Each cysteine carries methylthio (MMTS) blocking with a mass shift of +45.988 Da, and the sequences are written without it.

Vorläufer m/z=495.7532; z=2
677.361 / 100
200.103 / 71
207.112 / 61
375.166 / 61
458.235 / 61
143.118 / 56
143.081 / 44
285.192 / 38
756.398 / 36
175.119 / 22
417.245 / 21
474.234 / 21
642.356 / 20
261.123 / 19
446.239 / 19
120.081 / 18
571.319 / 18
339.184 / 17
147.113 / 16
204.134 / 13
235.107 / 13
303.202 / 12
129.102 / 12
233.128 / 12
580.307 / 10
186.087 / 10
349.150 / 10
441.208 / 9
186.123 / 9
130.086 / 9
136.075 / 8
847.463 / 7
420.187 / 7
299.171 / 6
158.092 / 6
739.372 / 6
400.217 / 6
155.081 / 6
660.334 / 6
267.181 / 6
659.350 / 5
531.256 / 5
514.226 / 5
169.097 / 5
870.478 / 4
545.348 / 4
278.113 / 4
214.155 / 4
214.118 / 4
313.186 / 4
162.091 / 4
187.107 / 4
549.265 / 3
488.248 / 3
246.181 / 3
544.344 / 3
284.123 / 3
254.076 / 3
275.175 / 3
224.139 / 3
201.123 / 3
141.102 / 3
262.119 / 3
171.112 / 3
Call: SFNALPADR - 0.99
Elemental formula: C43H67N13O14
Calculated mass: 989.4930 Da
Error: -1.2 ppm
Intensity explained: 32%
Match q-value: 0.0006
Neutral mass: 989.492 Da
Peak labels: immonium F (120.081) | y1-17 (158.092) | y1 (175.119) | a2 (207.112) | b2 (235.107) | int PAD (284.123) | int NAL (299.171) | b3 (349.150) | b4 (420.187) | y4-17 (441.208) | int FNAL (446.239) | y4 (458.235) | y5 (571.319) | y6 (642.356) | y7-17 (739.372) | y7 (756.398)

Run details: The sample comes from Marchantia polymorpha. The proteins had been digested by trypsin. The spectra come from Orbitrap Exploris 480, and fragmentation was by HCD.